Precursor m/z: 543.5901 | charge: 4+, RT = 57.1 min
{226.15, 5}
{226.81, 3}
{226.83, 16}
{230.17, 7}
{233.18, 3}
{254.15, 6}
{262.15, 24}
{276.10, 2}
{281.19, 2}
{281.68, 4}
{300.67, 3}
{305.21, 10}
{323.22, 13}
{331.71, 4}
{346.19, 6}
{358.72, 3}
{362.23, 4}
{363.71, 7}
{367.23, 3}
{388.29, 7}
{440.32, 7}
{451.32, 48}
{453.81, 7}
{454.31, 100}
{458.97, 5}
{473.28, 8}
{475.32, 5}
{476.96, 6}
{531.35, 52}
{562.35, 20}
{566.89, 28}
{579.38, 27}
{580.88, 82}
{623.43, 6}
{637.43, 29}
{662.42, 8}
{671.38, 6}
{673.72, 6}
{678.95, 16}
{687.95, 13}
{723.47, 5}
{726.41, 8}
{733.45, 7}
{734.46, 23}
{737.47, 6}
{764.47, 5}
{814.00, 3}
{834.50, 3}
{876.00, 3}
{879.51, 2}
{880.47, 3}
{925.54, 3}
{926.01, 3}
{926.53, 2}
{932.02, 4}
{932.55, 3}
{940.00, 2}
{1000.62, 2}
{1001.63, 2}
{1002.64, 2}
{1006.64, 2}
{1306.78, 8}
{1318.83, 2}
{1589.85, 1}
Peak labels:
y1 +K(+304.21): 451.32
y2 +Q: 579.38
y3 +M(+15.99): 726.41
y3(2+): 363.71
b1 +(+304.21)-G: 362.23
b2 +I: 475.32
b3(2+) +K(+304.21): 454.31
b5(2+) +PG: 531.35
b6(2+) +V: 580.88
b7(2+) +I: 637.43
b8(2+) +T: 687.95
b9(2+) +A: 723.47
y2-NH3: 562.35
y2-NH3(2+): 281.68
y3-CH4SO: 662.42
y3-CH4SO(2+): 331.71
y4-CH4SO: 733.45
y5-CH4SO: 834.50
b8-H2O(2+): 678.95
int PGV: 254.15
int M(+15.99)Q: 276.10
int PGVI: 367.23
tag ion: 305.21
Best hit: (+304.21)-GIK(+304.21)PGVITAM(+15.99)QK(+304.21), probability 99%
Elemental formula: C79[13C]21H174N18[15N]6O25S | Calculated mass: 2170.3329 Da | Mass error: -0.8 ppm | Explained intensity: 65% | Backbone bonds with an ion: 10 of 11 | Source protein: Acyl-coenzyme A dehydrogenase (Bd2174, Q6ML47) | Protein positions: 450-461 | Taxon: Bdellovibrio bacteriovorus

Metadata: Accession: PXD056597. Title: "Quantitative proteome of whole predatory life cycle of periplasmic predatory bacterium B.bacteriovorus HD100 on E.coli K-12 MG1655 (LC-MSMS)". The material is from Bdellovibrio bacteriovorus HD100. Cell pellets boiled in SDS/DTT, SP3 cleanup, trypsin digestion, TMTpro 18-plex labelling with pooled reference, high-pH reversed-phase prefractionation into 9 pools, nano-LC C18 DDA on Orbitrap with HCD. Conditions of this sample: strain: HD100 and K-12 MG1655; material: cell pellet; genotype: wild type; medium: Ca/HEPES buffer. Protease used: trypsin. Instrument of acquisition: Orbitrap Fusion Lumos.